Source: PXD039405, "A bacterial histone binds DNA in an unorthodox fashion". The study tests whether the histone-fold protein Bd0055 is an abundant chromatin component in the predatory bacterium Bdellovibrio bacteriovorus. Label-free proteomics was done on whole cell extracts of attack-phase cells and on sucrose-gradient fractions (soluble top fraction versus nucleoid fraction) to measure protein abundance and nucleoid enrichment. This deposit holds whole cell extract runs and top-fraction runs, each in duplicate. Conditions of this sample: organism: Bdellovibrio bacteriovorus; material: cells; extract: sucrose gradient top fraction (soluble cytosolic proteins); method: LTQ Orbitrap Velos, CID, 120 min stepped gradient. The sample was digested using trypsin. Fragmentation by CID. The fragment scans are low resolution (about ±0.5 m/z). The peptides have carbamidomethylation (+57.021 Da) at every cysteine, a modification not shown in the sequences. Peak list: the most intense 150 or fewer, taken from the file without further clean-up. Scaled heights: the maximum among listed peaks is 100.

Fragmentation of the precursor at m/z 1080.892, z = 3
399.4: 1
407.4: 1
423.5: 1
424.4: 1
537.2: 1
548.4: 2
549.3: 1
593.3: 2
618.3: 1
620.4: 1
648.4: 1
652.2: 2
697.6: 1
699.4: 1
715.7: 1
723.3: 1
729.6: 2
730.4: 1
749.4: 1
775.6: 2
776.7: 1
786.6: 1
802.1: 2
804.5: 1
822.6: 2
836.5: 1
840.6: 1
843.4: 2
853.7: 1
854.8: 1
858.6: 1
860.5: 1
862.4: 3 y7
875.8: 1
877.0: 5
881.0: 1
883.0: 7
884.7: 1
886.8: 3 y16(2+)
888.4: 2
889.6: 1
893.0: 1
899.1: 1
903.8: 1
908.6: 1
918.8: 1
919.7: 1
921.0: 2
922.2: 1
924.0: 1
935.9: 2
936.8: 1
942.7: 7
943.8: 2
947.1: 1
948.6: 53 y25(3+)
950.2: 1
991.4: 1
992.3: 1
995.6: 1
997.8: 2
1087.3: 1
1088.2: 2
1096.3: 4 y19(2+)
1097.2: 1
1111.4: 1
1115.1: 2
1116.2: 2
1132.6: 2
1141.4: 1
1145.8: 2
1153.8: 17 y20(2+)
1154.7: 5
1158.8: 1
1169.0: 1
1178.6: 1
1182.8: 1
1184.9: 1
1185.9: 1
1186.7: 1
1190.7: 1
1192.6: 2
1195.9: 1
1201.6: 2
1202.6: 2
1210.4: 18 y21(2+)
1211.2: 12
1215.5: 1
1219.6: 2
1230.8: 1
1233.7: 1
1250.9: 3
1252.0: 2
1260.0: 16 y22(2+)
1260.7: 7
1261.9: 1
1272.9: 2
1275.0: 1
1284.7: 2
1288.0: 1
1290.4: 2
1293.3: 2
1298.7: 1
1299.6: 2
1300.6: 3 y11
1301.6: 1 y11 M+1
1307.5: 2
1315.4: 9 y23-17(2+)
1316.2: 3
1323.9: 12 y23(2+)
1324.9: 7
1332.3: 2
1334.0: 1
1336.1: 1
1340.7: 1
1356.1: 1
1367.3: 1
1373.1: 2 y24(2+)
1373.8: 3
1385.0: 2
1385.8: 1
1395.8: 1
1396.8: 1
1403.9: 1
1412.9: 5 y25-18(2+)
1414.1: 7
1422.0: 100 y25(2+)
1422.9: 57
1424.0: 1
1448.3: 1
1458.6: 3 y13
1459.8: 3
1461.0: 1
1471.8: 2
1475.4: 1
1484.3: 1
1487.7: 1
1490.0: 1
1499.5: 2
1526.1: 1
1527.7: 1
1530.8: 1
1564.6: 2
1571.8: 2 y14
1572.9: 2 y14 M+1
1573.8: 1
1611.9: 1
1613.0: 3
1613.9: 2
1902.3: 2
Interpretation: LGEVPVQVLDQQYSLLSADHSVLENVMEK
ID confidence: very strong
Intensity explained: 46%; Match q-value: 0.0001; Protein: ABC-type transporter, ATPase component (Bd3569, Q6MHH5); Residues: 385-413; Order not shown by the fragments: L1-V4, Q11-Y13, S14-L15, S17-A18, D19-V22, L23-K29